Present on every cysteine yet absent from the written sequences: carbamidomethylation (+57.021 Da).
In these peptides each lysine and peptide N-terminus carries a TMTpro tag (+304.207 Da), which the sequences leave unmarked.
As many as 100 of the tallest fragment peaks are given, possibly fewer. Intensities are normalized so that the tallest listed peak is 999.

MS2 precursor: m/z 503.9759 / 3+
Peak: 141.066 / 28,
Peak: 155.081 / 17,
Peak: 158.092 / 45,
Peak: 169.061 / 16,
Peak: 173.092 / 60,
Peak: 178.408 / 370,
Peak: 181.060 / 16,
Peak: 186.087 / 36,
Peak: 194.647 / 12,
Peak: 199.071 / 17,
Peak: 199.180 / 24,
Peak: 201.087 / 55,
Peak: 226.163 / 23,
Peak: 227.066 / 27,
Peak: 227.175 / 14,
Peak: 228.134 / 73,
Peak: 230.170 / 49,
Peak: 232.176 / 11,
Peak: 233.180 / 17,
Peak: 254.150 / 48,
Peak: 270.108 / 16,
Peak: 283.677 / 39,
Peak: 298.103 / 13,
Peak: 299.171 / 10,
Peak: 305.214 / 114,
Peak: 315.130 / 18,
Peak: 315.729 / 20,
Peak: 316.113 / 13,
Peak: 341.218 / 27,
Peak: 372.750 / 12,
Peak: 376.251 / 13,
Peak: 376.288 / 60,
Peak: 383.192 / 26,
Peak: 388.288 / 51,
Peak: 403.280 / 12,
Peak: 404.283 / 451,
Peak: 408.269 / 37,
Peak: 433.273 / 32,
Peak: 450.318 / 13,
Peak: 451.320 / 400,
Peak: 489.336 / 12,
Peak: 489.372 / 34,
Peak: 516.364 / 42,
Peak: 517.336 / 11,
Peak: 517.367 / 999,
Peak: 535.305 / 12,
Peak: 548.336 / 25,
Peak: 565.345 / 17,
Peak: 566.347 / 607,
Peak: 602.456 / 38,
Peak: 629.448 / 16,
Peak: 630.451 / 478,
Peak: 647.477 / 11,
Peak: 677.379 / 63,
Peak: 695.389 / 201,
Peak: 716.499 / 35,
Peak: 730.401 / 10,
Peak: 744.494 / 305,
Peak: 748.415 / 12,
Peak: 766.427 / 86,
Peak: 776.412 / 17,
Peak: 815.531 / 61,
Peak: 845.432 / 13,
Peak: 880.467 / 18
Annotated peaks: 451.320: y(1) +K | 226.163: y(1) 2+ | 566.347: y(2) +D | 283.677: y(2) 2+ | 695.389: y(3) +E | 766.427: y(4) +A | 880.467: y(5) +N | 404.283: b(1) +V | 517.367: b(2) +L | 630.451: b(3) +L | 744.494: b(4) +N | 815.531: b(5) +A | 548.336: y(2)-H2O | 677.379: y(3)-H2O | 748.415: y(4)-H2O | 376.288: a(1) | 489.372: a(2) | 602.456: a(3) | 716.499: a(4) | 158.092: internal NA-CO | 173.092: internal AE-CO | 186.087: internal NA | 199.180: internal LL-CO | 201.087: internal AE | 227.175: internal LL | 228.134: internal LN | 298.103: internal AED-H2O | 299.171: internal LNA | 315.130: internal NAE | 316.113: internal AED | 341.218: internal LLN | 305.214: tag ion
Leading candidate: VLLNAEDK (prob. 99%)
PTMs: only the fixed ones | Theoretical neutral mass: 1508.9059 Da | Backbone bonds with an ion: 7 of 7 | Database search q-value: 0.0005 | Precursor neutral mass: 1508.906 Da | Order not fixed by the main ion series: none

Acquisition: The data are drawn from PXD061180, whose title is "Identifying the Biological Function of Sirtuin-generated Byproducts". Sample species: Homo sapiens. Experimental condition: strain: HCT116; material: cell lysate; extract: soluble fraction after 48-58 °C heat gradient; multiplexed treatments: water control, O-acetyl-ADP-ribose, ADP-ribose, nicotinamide, NAD, AMP (1 mM each). Proteolytic enzyme: trypsin. Instrument: Orbitrap Fusion Lumos; fragmentation: HCD.